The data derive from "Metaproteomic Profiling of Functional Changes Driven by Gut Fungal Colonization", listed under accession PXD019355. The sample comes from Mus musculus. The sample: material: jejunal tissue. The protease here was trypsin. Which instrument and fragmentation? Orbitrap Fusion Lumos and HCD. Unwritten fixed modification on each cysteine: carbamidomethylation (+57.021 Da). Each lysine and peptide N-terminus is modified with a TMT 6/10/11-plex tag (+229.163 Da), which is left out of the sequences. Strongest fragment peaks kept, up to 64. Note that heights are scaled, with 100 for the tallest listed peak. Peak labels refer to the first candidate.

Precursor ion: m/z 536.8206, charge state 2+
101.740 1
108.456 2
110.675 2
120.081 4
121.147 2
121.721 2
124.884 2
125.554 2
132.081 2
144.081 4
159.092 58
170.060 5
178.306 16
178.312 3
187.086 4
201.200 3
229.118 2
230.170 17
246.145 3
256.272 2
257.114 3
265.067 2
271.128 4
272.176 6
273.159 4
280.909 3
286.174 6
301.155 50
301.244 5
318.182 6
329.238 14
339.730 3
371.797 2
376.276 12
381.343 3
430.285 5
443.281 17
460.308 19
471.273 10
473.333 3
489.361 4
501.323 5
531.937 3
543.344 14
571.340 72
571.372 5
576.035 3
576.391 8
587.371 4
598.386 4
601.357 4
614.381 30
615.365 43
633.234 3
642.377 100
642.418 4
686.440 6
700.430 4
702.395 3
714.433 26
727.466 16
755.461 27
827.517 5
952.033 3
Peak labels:
318.182: y2 +WL
329.238: b1 +V
443.281: b2 +N
571.340: b3 +Q
642.377: b4 +A
755.461: b5 +I
301.244: a1
543.344: a3
614.381: a4
727.466: a5
159.092: immonium W
230.170: tag ion
Peptide: VNQAIWL
How sure: 0.90
Modified residues: only the fixed ones; Molecular formula: C48[13C]4H82N11[15N]O12; Calculated mass: 1071.6280 Da; Mass error: -1.2 ppm; Explained intensity: 53%; Cleavages seen: 5 of 6; Taxon: Mus musculus; Observed mass: 1071.627 Da; Peptide ends: one end was not made by the enzyme; Stretches of unproven order: W6-L7